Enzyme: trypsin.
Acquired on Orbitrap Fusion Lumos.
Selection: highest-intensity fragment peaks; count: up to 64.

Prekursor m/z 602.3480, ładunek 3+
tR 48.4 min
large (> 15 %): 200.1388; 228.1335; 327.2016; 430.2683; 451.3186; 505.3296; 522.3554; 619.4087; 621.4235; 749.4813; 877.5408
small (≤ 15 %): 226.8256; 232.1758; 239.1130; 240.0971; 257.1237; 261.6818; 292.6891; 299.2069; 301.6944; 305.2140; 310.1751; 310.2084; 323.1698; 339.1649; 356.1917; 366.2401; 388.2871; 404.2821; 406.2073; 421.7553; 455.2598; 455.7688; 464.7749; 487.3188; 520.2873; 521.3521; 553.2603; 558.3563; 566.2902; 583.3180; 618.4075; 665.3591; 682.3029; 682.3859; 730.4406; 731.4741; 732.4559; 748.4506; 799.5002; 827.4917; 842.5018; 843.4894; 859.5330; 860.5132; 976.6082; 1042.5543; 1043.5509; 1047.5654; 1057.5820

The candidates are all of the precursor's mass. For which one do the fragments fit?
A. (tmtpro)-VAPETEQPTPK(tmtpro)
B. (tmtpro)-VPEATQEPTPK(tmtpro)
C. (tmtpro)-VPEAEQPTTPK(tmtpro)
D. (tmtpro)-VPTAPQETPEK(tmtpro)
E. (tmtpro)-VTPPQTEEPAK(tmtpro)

Choice E, (tmtpro)-VTPPQTEEPAK(tmtpro). b and y ions matched in the spectrum: 2 for A, 2 for B, 2 for C, 2 for D and 10 for E.

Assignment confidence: confident
Peak labels:
* 451.3186 = y1
* 522.3554 = y2
* 261.6818 = y2++
* 619.4087 = y3
* 310.2084 = y3++
* 748.4506 = y4
* 404.2821 = b1
* 505.3296 = b2
* 827.4917 = b5
* 1057.5820 = b7
* 301.6944 = y3-NH3++
* 730.4406 = y4-H2O
* 487.3188 = b2-H2O
* 799.5002 = a5
* 323.1698 = int. PPQ
* 553.2603 = int. PPQTE
* 682.3029 = int. PPQTEE
* 305.2140 = tag ion